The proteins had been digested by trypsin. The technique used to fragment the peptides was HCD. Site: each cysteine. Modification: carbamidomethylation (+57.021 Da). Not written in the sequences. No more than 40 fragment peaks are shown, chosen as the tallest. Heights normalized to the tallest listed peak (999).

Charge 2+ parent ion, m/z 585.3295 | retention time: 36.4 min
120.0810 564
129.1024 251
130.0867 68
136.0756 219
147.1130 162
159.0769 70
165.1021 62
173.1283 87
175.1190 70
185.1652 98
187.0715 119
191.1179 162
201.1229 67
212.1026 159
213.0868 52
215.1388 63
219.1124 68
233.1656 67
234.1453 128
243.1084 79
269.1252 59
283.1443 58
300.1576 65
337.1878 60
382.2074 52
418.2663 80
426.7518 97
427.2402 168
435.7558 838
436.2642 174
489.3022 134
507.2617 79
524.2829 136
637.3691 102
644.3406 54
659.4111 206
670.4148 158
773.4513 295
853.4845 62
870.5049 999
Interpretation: ADIPNGLAAISK, 50%; alternatively ADIPNGLAALSK, 50%
Mass alone cannot separate the I and L versions.
Neutral mass: 1168.644 Da
Annotated peaks, taking the likeliest candidate:
147.11 → y1
234.15 → y2
418.27 → y4
489.30 → y5
659.41 → y7
773.45 → y8
870.50 → y9
435.76 → y9 2+
187.07 → b2
300.16 → b3
129.10 → y1-H2O
130.09 → y1-NH3
853.48 → y9-NH3
426.75 → y9-H2O 2+
427.24 → y9-NH3 2+
159.08 → a2
173.13 → IS-CO internal
201.12 → IS internal
212.10 → PN internal
269.13 → PNG internal
382.21 → IPNG internal
524.28 → PNGLAA internal